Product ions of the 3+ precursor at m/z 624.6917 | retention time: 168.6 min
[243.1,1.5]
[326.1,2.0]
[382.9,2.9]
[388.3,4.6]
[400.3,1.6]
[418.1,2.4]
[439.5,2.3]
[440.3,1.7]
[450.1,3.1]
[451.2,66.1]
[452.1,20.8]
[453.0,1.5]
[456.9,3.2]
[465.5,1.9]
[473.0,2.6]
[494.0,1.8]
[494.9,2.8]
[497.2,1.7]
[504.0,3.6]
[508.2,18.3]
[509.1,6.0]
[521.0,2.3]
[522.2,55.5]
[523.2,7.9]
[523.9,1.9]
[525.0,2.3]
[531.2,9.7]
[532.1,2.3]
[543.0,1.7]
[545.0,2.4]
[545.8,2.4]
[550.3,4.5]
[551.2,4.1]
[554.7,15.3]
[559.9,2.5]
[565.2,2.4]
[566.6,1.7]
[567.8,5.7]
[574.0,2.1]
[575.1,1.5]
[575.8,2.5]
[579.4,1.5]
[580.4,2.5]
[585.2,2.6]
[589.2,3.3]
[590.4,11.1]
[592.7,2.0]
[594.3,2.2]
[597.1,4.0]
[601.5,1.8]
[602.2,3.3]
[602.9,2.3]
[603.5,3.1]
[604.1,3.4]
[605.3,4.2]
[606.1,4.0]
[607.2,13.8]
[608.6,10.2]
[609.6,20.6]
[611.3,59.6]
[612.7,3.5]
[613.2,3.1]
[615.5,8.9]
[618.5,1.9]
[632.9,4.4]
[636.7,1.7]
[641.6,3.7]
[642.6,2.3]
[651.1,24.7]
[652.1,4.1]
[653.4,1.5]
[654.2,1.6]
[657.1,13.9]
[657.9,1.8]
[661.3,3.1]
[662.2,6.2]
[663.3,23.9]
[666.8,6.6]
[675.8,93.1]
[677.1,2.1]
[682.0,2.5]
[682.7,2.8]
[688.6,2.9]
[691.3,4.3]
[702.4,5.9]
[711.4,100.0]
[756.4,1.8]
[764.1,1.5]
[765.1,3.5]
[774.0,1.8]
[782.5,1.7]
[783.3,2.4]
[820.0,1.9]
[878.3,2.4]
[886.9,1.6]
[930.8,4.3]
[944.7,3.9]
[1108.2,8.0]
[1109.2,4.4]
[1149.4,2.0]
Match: (+304.21)-LISM(+15.99)LDDLEAK(+304.21)
Confidence in the match: very strong, 99%
Modifications: a TMTpro tag on the N-terminus, oxidation on M4 and a TMTpro tag on K11
Theoretical neutral mass: 1871.0571 Da
Mass error: -2.0 ppm
Cleavages seen: 6 of 10
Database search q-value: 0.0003
Fragment assignments: [(418.1, "b1+"), (451.2, "y1+"), (452.1, "y1+ iso1"), (522.2, "y2+"), (523.2, "y2+ iso1"), (531.2, "b2+"), (532.1, "b2+ iso1"), (554.7, "b7++ or y7++"), (611.3, "b8++"), (651.1, "y3+"), (652.1, "y3+ iso1"), (675.8, "b9++"), (711.4, "b10++"), (878.3, "b5+")]

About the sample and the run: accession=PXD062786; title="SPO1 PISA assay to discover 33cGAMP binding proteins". The specimen is from Bacillus phage SPO1. enzyme=trypsin. The measurements used Orbitrap Eclipse as the mass spectrometer and CID for fragmentation. MS2 resolution: low (0.5 m/z tolerance).